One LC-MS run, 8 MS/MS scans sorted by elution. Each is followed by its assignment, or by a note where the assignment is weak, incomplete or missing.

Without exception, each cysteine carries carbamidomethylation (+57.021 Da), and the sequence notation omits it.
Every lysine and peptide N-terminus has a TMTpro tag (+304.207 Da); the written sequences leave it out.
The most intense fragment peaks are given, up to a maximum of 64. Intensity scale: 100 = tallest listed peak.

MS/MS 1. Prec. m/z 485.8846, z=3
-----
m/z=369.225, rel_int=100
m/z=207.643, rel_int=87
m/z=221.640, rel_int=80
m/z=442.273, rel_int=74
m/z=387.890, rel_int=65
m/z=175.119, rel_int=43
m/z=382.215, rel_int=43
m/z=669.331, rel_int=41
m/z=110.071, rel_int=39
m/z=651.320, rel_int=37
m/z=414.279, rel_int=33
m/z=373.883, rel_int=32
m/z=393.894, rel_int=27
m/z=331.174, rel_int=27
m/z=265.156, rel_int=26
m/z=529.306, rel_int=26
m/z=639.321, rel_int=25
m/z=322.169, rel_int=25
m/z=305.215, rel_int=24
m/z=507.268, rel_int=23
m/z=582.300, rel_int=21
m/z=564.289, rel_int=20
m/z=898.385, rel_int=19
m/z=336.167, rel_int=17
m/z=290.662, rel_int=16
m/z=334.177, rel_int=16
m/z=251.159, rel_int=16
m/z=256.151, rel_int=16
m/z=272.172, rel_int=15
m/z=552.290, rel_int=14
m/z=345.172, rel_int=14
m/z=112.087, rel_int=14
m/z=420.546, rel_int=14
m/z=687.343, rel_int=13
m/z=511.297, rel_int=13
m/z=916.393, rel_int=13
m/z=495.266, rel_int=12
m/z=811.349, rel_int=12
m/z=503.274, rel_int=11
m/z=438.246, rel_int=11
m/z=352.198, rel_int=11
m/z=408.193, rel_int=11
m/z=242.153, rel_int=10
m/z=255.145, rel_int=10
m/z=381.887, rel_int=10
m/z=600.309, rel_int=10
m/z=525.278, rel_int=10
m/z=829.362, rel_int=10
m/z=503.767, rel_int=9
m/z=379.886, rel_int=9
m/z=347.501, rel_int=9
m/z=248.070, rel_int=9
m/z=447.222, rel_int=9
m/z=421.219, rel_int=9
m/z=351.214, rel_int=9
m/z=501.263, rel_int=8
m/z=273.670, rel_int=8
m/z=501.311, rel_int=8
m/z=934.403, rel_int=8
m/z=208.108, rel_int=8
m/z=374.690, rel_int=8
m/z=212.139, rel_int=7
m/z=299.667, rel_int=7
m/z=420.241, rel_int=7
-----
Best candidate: HSCSGSS[Phospho]PPR
ID confidence: high, 90%
Calculated mass: 1454.6298 Da
Fragment matches: y3 369.23, b1(2+) 221.64, b1 442.27, y1 175.12, y7-H3PO4 669.33, immonium H 110.07, a1 414.28, b2(2+) 265.16, b2 529.31, tag ion 305.22, y6-H3PO4 582.30, b3-H2O(2+) 336.17, b2-H2O(2+) 256.15, y2 272.17, b3(2+) 345.17, immonium R-NH3 112.09, b2-H2O 511.30, y9-H3PO4 916.39, y4-H3PO4 438.25, y3-NH3 352.20, b5-H2O(2+) 408.19, y2-NH3 255.15, y5-H3PO4 525.28, y8-H3PO4 829.36, int SC 248.07, y3-H2O 351.21, a2 501.31

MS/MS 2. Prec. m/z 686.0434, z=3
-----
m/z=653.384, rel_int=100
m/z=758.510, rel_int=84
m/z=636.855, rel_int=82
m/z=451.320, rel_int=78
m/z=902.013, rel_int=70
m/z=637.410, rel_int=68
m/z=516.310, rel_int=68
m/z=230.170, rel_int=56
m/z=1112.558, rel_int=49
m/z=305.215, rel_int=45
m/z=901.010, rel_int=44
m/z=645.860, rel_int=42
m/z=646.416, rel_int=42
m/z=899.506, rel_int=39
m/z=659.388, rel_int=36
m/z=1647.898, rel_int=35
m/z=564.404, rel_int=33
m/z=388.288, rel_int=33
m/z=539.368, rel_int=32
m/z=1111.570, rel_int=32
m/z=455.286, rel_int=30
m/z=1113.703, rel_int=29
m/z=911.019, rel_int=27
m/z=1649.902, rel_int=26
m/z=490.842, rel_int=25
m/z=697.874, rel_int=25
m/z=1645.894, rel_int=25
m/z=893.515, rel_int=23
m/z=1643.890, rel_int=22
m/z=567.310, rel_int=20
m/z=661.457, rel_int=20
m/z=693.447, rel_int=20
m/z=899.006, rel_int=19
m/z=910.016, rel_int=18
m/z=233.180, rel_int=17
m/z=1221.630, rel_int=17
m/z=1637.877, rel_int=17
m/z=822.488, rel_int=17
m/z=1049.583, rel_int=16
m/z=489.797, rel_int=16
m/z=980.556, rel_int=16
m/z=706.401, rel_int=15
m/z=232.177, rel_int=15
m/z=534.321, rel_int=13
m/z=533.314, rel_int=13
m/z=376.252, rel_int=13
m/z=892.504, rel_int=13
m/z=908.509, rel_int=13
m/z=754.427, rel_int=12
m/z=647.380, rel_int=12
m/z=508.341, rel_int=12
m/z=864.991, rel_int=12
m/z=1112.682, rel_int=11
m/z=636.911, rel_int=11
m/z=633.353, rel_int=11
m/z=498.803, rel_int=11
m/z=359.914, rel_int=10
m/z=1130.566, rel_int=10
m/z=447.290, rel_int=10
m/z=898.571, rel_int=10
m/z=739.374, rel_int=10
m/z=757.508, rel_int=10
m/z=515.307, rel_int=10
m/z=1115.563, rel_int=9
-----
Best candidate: KGDS[Phospho]SAEELK
ID confidence: high, 95%
Calculated mass: 2055.1071 Da
Fragment matches: precursor-H3PO4(3+) 653.38, y1 451.32, tag ion 305.22, y2 564.40, b3(2+) 455.29, b8-H3PO4(2+) 697.87, y3 693.45, y9-H3PO4 1221.63, y4 822.49, y7-H3PO4 1049.58, b4-H3PO4(2+) 489.80, y6 980.56, b5-H3PO4(2+) 533.31, b7-H3PO4(2+) 633.35

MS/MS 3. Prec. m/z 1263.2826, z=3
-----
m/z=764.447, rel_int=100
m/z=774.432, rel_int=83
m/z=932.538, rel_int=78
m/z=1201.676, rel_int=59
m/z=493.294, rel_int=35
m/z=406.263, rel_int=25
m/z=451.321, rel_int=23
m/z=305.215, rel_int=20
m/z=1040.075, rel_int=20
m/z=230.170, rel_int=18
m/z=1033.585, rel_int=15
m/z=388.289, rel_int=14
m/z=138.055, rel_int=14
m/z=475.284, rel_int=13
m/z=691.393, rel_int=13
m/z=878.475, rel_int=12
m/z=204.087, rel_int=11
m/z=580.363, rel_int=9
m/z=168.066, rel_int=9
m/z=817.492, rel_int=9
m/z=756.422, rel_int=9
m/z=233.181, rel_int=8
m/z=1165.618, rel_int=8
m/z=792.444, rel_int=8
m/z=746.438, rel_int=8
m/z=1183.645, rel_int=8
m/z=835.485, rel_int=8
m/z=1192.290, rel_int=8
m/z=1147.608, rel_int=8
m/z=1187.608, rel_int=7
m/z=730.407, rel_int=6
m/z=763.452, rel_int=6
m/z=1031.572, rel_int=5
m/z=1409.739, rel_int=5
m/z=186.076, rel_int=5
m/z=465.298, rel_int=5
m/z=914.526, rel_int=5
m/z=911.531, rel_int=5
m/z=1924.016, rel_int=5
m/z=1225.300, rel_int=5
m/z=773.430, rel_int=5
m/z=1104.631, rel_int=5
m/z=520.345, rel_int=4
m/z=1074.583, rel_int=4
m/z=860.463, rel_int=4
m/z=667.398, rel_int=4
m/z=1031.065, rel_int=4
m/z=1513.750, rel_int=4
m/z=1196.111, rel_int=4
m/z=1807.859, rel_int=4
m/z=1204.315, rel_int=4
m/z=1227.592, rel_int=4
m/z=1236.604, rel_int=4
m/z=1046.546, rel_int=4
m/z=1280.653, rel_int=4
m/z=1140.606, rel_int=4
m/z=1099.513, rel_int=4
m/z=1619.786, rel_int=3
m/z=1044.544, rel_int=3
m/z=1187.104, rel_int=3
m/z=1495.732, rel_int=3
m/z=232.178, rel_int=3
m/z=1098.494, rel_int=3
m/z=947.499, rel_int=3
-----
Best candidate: TSPTT[Phospho]PEASATNS[Phospho]PCTSKPATPAPSEK
ID confidence: moderate, 65%
Alternatives: TSPTTPEAS[Phospho]ATNS[Phospho]PCTSKPATPAPSEK, very low, 15%; TSPTT[Phospho]PEAS[Phospho]ATNSPCTSKPATPAPSEK, very low, 10%
Too few site-determining ions to place the modification firmly.
Fragment matches, assuming the first: y4 764.45, b5-H3PO4 774.43, y6 932.54, y9 1201.68, b2 493.29, b1 406.26, y1 451.32, tag ion 305.22, y14(2+) 1040.08, y7 1033.59, b2-H2O 475.28, b4 691.39, int PCTSK 878.48, y2 580.36, y10(2+) 817.49, y4-H2O 746.44, y5 835.49, y14-H2O(2+) 13C 1031.57, y22-H3PO4(2+) 1409.74, a2 465.30, y6-H2O 914.53, y12(2+) 911.53, y8 1104.63, int SK 520.35, y15-H3PO4(2+) 1074.58, y3 667.40, y14-H2O(2+) 1031.07, b7 1098.49

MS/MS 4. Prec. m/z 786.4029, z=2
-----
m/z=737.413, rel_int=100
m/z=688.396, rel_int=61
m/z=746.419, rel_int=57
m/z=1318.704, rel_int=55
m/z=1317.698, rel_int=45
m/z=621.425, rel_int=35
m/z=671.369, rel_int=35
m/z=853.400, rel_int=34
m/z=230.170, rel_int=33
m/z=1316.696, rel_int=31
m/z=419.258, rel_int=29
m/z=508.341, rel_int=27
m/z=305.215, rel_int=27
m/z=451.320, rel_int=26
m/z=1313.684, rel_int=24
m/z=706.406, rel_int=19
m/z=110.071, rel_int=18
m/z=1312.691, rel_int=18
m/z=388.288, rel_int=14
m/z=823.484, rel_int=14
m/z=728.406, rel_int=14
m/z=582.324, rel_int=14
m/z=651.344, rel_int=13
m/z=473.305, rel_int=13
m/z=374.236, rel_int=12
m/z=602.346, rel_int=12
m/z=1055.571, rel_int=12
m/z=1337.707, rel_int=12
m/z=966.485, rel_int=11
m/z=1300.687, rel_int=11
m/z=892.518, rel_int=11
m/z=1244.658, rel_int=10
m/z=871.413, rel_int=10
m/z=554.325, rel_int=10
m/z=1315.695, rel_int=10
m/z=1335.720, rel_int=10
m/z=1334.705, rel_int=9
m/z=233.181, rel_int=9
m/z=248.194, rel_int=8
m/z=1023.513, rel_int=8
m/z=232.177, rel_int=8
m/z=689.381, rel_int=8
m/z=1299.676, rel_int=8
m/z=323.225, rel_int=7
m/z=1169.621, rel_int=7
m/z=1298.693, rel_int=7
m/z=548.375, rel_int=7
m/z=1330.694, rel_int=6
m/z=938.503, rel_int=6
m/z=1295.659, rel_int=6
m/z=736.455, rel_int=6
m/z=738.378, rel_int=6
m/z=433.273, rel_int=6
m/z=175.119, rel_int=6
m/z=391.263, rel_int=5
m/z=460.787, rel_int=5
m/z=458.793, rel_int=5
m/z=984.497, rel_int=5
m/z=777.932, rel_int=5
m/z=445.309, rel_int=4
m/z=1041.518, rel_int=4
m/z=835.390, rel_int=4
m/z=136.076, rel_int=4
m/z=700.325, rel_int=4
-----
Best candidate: NYS[Phospho]SDLGK
ID confidence: very high, 98%
Calculated mass: 1570.7889 Da
Fragment matches: precursor-H3PO4(2+) 737.41, y3 621.43, b5-H3PO4 853.40, b1 419.26, y2 508.34, tag ion 305.22, y1 451.32, y5 823.48, b2 582.32, b3-H3PO4 651.34, y7-H3PO4 1055.57, b6-H3PO4 966.49, a2 554.33, b7-H3PO4 1023.51, y4 736.46, b4-H3PO4 738.38, a1 391.26, immonium Y 136.08

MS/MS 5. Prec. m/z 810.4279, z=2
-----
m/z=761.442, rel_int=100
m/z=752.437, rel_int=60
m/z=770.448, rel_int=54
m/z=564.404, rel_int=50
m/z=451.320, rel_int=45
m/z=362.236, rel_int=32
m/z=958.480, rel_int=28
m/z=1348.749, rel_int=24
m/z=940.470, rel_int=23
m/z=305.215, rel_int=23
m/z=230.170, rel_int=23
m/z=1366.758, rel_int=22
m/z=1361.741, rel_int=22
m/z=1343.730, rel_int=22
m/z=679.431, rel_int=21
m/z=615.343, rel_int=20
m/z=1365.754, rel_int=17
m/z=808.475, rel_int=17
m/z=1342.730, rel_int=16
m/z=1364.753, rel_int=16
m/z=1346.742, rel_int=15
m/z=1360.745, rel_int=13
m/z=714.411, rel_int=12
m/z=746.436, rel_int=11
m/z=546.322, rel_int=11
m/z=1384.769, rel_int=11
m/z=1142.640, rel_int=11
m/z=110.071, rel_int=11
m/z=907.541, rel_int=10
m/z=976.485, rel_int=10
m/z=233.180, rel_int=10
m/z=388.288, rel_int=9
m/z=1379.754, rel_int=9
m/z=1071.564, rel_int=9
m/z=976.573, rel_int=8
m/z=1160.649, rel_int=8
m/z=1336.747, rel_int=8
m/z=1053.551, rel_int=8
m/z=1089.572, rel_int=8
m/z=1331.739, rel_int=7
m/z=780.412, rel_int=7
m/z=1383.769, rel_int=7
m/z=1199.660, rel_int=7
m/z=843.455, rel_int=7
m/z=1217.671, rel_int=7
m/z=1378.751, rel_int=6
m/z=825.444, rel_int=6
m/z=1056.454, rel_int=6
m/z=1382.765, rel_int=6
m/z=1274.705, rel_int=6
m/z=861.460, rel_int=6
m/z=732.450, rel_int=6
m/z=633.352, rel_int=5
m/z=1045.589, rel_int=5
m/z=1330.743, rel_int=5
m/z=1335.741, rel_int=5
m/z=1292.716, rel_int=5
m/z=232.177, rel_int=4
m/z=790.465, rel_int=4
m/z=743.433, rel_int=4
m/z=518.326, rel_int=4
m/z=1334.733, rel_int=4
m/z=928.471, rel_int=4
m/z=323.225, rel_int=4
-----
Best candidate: GPSS[Phospho]VEDIK
ID confidence: very high, 98%
Calculated mass: 1618.8464 Da
Fragment matches: precursor-H3PO4(2+) 761.44, y2 564.40, y1 451.32, b1 362.24, b7-H3PO4 958.48, tag ion 305.22, y3 679.43, b4-H3PO4 615.34, y4 808.48, b5-H3PO4 714.41, b3 546.32, y5 907.54, b8-H3PO4 1071.56, y8-H3PO4 1160.65, b6-H3PO4 843.46, b7 1056.45, y4-H2O 790.47, a3 518.33

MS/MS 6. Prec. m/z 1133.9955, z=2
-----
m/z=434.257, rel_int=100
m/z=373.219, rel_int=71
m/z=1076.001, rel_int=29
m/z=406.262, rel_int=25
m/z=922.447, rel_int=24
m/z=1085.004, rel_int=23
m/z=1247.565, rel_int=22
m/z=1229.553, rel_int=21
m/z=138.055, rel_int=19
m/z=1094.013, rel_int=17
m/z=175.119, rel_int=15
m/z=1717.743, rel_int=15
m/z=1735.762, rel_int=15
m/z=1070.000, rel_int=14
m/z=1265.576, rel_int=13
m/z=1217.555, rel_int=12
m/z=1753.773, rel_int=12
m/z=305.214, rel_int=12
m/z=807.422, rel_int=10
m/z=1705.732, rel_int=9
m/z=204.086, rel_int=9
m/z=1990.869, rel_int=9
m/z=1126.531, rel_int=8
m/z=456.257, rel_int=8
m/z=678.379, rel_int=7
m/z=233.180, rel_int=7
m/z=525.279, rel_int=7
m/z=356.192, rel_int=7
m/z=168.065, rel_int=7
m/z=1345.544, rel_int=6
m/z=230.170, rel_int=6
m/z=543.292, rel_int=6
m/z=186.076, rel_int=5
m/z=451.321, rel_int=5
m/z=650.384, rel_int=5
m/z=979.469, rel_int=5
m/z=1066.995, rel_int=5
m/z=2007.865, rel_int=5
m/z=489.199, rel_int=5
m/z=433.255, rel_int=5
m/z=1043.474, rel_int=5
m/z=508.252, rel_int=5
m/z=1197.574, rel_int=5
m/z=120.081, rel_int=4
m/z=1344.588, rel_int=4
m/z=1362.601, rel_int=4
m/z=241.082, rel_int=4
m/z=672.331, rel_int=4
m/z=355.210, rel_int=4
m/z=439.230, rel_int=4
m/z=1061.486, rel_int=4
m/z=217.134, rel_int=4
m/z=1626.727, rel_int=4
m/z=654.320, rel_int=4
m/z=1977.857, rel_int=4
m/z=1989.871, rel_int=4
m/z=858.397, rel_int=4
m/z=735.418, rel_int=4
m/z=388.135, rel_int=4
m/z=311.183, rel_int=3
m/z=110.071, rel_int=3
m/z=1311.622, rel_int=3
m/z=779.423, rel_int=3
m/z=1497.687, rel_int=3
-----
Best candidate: EPFEDGFANGEEST[Phospho]PTR
ID confidence: very high, 98%
Calculated mass: 2265.9752 Da
Fragment matches: b1 434.26, y3 373.22, a1 406.26, b5 922.45, precursor-H3PO4(2+) 1085.00, y12-H3PO4 1247.57, y1 175.12, y16-H3PO4 1735.76, tag ion 305.21, b4 807.42, b7 1126.53, y4-H3PO4 456.26, b3 678.38, y3-NH3 356.19, y12 1345.54, y5-H3PO4 543.29, a3 650.38, b6 979.47, int PFED 489.20, y10-H3PO4 1043.47, b8 1197.57, immonium F 120.08, y13-H3PO4 1362.60, y6-H3PO4 672.33, y3-H2O 355.21, b12 1626.73, y8-H3PO4 858.40, b9 1311.62, a4 779.42, b11 1497.69

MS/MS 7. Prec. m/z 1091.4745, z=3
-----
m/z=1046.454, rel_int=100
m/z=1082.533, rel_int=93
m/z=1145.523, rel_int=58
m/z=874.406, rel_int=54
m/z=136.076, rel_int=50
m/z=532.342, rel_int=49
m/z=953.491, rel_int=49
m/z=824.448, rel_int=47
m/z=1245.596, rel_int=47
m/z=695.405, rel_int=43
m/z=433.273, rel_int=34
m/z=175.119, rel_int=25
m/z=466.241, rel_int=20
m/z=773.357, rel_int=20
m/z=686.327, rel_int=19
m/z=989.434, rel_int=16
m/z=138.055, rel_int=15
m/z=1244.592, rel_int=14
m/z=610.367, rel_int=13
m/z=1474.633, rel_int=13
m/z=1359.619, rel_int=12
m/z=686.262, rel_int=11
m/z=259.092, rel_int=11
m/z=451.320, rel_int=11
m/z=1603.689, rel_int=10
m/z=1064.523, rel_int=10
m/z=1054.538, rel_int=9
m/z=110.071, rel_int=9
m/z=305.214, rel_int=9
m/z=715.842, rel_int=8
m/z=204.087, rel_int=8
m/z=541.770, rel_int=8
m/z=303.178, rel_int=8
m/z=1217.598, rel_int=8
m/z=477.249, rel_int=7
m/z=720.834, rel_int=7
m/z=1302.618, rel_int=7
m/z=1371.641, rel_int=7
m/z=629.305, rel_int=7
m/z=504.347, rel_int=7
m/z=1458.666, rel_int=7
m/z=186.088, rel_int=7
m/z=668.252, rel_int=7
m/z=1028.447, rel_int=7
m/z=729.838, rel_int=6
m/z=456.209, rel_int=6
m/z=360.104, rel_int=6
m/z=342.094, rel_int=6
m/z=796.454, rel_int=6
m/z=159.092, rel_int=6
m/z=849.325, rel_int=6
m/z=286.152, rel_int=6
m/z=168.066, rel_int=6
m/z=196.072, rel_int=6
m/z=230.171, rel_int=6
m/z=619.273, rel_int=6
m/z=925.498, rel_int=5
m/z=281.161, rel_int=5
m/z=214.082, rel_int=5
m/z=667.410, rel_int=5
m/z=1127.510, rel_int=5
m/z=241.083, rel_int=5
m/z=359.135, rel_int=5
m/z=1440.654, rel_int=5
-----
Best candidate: QVYEEEYGS[Phospho]SLEDDVVGDTSGYYQR
ID confidence: moderate, 65%
Alternatives: QVYEEEYGSS[Phospho]LEDDVVGDTSGYYQR, very low, 35%
Too few site-determining ions to place the modification firmly.
Fragment matches, assuming the first: y9 1046.45, b6 1082.53, y10 1145.52, y7 874.41, immonium Y 136.08, b2 532.34, b5 953.49, b4 824.45, b7 1245.60, b3 695.41, b1 433.27, y1 175.12, y3 466.24, y6 773.36, y5 686.33, y8 989.43, y11 1244.59, y13 1474.63, y12 1359.62, int EE 259.09, y14 1603.69, b6-H2O 1064.52, a6 1054.54, tag ion 305.21, y2 303.18, a7 1217.60, b8 1302.62, b9-H3PO4 1371.64, y4 629.31, a2 504.35, b10-H3PO4 1458.67, y9-H2O 1028.45, int EDD 360.10, int EDD-H2O 342.09, a4 796.45, y2-NH3 286.15, a5 925.50, a3 667.41, y10-H2O 1127.51, int EE-H2O 241.08

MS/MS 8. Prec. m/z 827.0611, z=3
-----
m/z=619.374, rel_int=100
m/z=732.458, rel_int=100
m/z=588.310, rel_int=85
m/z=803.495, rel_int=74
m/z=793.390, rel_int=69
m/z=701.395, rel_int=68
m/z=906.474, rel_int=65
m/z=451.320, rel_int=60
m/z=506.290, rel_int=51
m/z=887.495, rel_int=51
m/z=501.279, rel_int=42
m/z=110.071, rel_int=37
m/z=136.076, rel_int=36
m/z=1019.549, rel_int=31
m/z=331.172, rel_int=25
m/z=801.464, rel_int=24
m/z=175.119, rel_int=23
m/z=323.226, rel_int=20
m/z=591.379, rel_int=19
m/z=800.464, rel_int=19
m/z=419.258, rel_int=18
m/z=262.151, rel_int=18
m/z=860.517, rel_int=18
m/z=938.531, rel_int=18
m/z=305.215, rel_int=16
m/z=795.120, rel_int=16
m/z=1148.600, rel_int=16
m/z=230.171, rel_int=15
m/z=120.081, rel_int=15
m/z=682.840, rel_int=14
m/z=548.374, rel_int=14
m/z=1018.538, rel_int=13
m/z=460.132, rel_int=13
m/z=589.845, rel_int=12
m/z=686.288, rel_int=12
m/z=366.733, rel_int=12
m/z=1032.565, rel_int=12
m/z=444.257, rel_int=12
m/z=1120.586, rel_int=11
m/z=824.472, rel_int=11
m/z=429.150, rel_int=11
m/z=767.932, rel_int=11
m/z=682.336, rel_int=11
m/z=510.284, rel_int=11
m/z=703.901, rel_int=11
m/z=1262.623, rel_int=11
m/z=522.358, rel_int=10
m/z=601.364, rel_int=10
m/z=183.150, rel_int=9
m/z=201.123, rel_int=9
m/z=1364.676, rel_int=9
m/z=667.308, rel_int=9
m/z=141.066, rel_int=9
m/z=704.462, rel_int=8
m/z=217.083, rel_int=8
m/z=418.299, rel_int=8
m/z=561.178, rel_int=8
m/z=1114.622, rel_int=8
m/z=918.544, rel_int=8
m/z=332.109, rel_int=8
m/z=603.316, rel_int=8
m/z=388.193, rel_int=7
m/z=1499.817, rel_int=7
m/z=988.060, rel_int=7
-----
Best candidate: NSLLAGGDDDTMSVISGIS[Phospho]SR
ID confidence: high, 90%
Alternatives: NSLLAGGDDDTMSVISGISS[Phospho]R, very low, 5%
Too few site-determining ions to place the modification firmly.
Calculated mass: 2478.1634 Da
Fragment matches, assuming the first: b3 619.37, b4 732.46, y6-H3PO4 588.31, b5 803.50, y7-H3PO4 701.40, b2 506.29, y9-H3PO4 887.50, y5-H3PO4 501.28, y3-H3PO4 331.17, y1 175.12, a3 591.38, y8-H3PO4 800.46, b1 419.26, y2 262.15, b6 860.52, tag ion 305.22, y10-H3PO4 1018.54, y6 686.29, b8 1032.57, y4-H3PO4 444.26, y3 429.15, b10 1262.62, b3-H2O 601.36, int SL 201.12, a4 704.46, int DT 217.08, int DDT 332.11

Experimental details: The sample was sourced from Homo sapiens. The study asks how 3D spheroid culture, which mimics malignant peritoneal effusion, changes the proteome and phosphoproteome of high grade endometrial carcinoma cells, and whether the kinase MAPK14 (p38a) is needed for these changes. Wild type and MAPK14 knockout HEC-50B cells were grown as 2D monolayers or 3D spheroids for 12 days in biological triplicate, then TMTpro 16plex labelled and pooled. These runs are the phosphopeptide-enriched fractions of the pooled plex. Sample conditions: strain: HEC-50B; material: cells; time: 12 days culture; extract: phosphopeptides (Fe-NTA enrichment); mixed conditions: wild type and MAPK14 knockout, 2D monolayer and 3D spheroid; fraction: 3. The sample was digested using trypsin. Instrument: Orbitrap Exploris 480; fragmentation: HCD.